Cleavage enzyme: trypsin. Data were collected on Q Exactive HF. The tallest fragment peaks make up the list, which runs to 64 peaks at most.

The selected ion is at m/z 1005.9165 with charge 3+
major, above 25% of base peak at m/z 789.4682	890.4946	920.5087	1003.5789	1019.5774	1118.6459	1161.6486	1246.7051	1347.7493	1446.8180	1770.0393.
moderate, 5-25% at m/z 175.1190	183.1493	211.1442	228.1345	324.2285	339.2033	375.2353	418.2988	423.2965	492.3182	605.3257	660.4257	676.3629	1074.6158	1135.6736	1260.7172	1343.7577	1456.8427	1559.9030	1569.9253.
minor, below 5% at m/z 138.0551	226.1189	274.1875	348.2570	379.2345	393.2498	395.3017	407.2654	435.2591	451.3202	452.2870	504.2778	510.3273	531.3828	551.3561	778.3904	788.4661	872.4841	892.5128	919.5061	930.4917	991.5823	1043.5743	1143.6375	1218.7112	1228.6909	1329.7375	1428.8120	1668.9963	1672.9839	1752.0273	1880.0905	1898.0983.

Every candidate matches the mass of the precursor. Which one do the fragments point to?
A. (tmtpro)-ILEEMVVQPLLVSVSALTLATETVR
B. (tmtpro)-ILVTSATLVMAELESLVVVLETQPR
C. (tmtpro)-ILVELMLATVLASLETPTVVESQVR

A, sequence (tmtpro)-ILEEMVVQPLLVSVSALTLATETVR. In terms of matched b and y ions, the counts are 29 for A, 3 for B and 4 for C.

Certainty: 99%
Ions assigned: y1 175.1190; y2 274.1875; y3 375.2353; y4 504.2778; y5 605.3257; y6 676.3629; y8 890.4946; y9 1003.5789; y10 1074.6158; y11 1161.6486; y12 1260.7172; y13 1347.7493; y14 1446.8180; y15 1559.9030; y16 1672.9839; y17 1770.0393; y18 1898.0983; b1 418.2988; b2 531.3828; b3 660.4257; b4 789.4682; b5 920.5087; b6 1019.5774; b7 1118.6459; b8 1246.7051; b9 1343.7577; b10 1456.8427; b11 1569.9253; b12 1668.9963; y8-H2O 872.4841; y11-H2O 1143.6375; y13-H2O 1329.7375; y14-H2O 1428.8120; y17-H2O 1752.0273; y18-H2O 1880.0905; b8-H2O 1228.6909; a5 892.5128; a6 991.5823; a8 1218.7112; internal-PL-CO 183.1493; internal-PL 211.1442; internal-QP 226.1189; internal-VQ 228.1345; internal-PLL 324.2285; internal-QPL 339.2033; internal-PLLV 423.2965; internal-QPLL 452.2870; internal-PLLVS 510.3273